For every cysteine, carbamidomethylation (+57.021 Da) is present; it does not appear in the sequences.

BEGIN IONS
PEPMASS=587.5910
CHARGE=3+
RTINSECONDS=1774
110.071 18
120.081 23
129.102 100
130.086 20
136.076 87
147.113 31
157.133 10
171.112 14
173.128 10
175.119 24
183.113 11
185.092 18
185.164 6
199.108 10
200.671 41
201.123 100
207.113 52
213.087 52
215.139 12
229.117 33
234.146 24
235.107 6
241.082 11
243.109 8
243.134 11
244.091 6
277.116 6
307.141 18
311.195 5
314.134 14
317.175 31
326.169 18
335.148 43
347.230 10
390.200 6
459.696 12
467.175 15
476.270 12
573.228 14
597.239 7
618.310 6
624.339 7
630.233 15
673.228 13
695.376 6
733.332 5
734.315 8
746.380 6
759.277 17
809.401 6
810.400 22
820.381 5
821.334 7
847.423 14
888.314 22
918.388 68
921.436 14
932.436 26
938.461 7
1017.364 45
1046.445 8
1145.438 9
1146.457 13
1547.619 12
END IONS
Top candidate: DIEVEEGAPSHFDCR [99%]
Calculated mass: 1759.7472 Da | Error: +2.3 ppm | Bond coverage: 7 of 14 | Taxon: Apis mellifera
Peak labels:
ion	m/z
a2	201.12
y7	918.39
y2	335.15
b2	229.12
y1	175.12
immonium F	120.08
immonium H	110.07
y7²⁺	459.70
y9	1046.45
y6	821.33
y4	597.24

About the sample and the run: Taxonomy: Apis mellifera. Enzymatic digestion was performed using trypsin. Data were collected on Q Exactive.